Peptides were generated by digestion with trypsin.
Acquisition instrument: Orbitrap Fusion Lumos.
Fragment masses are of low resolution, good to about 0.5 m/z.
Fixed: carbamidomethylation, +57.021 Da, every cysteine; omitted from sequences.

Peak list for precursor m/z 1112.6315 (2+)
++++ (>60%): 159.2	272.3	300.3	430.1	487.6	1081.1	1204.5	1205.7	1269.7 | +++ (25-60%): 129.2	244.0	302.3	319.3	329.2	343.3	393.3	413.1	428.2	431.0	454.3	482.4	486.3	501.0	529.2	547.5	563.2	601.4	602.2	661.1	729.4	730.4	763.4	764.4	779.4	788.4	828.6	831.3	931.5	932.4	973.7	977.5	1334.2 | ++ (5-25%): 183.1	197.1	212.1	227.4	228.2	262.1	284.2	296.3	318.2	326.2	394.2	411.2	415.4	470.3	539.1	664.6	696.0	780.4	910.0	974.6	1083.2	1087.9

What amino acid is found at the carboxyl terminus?
K = lysine.

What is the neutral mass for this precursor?
Subtract 1.00728 from the m/z and multiply the result by 2: 2223.248 Da.

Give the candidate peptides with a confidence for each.
WIWDQVKPVVPLLSAVM(+15.99)VK, 99%

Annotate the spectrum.
129.2 y1-H2O; 228.2 y2-H2O; 272.3 a2; 300.3 b2; 393.3 y3; 486.3 b3; 487.6 y9++; 601.4 b4; 729.4 b5; 763.4 y7; 828.6 b6; 973.7 y9; 974.6 y9 M+1

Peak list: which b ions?
b2, b3, b4, b5 and b6.

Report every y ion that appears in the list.
y3, y7 and y9.